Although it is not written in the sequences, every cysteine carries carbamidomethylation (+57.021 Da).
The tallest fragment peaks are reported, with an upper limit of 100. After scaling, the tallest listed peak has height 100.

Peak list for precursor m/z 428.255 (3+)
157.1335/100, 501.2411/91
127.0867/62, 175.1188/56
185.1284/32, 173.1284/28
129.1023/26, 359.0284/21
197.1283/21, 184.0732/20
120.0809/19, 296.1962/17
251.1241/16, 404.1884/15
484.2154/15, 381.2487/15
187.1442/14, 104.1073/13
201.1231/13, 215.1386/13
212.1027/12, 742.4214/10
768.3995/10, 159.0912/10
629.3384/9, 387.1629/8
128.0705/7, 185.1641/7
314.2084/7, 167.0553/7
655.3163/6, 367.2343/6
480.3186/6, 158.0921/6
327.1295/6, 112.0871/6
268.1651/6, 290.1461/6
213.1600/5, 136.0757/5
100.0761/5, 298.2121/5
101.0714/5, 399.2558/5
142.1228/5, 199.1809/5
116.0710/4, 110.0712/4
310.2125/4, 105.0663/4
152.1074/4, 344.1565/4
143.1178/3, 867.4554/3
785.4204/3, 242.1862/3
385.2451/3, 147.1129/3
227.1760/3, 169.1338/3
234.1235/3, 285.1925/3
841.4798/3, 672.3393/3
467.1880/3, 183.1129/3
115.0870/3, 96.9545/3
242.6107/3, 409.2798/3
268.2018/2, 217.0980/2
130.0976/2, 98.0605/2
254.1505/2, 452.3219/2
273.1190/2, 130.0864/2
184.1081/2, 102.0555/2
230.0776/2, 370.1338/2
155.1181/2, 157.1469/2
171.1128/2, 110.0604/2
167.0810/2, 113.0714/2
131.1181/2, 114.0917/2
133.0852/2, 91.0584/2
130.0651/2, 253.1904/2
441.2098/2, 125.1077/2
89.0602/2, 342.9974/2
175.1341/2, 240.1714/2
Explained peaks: 157.1335 (a2) | 501.2411 (y4) | 175.1188 (y1) | 185.1284 (b2) | 173.1284 (internal-TV-CO) | 197.1283 (internal-LT-H2O) | 296.1962 (internal-LTV-H2O) | 251.1241 (y4^2) | 404.1884 (y3) | 484.2154 (y4-NH3) | 381.2487 (b4-H2O) | 187.1442 (internal-LT-CO) | 201.1231 (internal-TV) | 215.1386 (internal-LT) | 212.1027 (internal-PN) | 768.3995 (y6-NH3) | 387.1629 (y3-NH3) | 185.1641 (internal-VL-CO) | 314.2084 (internal-LTV) | 655.3163 (y5-NH3) | 480.3186 (b5-H2O) | 158.0921 (y1-NH3) | 327.1295 (internal-PND) | 112.0871 (Imm-R-NH3) | 290.1461 (y2) | 213.1600 (internal-VL) | 298.2121 (b3) | 399.2558 (b4) | 199.1809 (internal-IL-CO) | 785.4204 (y6) | 227.1760 (internal-IL) | 285.1925 (internal-LK[+43.0058]) | 672.3393 (y5) | 183.1129 (internal-TV-H2O) | 242.6107 (y4-NH3^2) | 273.1190 (y2-NH3) | 184.1081 (internal-PN-CO) | 230.0776 (internal-ND)
Call: AILTVLK[+43.0058]PNDR
Est. probability: 90%
Competing matches: -
Modifications: carbamylation on K7; Matched intensity: 62%; Cleavages seen: 9 of 10; Order taken from the database: A1-I2

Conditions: Enzyme: trypsin. The fragments were produced by HCD.